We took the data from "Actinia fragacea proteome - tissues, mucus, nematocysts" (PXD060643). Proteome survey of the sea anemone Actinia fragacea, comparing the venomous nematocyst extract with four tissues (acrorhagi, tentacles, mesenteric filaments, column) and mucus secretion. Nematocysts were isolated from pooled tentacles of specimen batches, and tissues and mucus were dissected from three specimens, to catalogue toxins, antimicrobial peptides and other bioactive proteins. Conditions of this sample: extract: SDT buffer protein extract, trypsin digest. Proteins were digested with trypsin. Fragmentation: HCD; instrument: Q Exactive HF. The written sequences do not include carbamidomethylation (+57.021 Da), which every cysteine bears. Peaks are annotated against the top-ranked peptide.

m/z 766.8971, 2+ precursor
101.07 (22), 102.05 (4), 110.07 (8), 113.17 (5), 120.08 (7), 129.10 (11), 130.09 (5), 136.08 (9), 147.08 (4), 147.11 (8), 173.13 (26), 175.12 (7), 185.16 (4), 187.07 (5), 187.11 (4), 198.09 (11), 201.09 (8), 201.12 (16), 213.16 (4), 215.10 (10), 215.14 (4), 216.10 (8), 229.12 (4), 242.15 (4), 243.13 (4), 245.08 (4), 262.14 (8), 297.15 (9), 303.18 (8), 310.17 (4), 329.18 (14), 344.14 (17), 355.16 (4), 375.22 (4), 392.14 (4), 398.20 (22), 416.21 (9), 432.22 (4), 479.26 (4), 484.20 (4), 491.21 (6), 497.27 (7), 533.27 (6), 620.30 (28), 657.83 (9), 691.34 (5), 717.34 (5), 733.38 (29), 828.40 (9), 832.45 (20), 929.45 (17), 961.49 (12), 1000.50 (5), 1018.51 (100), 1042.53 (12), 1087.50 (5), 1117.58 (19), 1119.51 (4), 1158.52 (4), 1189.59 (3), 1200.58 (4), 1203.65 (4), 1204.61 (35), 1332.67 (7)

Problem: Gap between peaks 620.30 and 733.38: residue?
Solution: Gap of 113.08 observed, consistent with residue mass 113.08 for leucine or isoleucine (L/I).

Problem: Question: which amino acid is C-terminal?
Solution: It is arginine (R).

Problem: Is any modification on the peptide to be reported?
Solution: The answer is no.

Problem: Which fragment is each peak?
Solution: y1 +R 175.12, y2 +Q 303.18, y3 +E 432.22, y4 +T 533.27, y5 +S 620.30, y6 +I 733.38, y7 +V 832.45, y8 +E 961.49, y9 +G 1018.51, y10 +V 1117.58, y11 +S 1204.61, y12 +Q 1332.67, b2 +SI 201.12, b3 +Q 329.18, b4 +S 416.21, y9-18 1000.50, y12-18^2+ 657.83, b4-18 398.20, b5-18 497.27, a2 173.13, internal-VI-28 185.16, internal-GE 187.07, internal-SV 187.11, internal-QS-18 198.09, internal-VI 213.16, internal-QS 216.10, internal-EV 229.12, internal-IQ 242.15, Imm-Q 101.07, Imm-E 102.05

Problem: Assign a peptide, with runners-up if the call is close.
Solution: SIQSVGEVISTEQR, 99%

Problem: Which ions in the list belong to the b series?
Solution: b2, b3 and b4.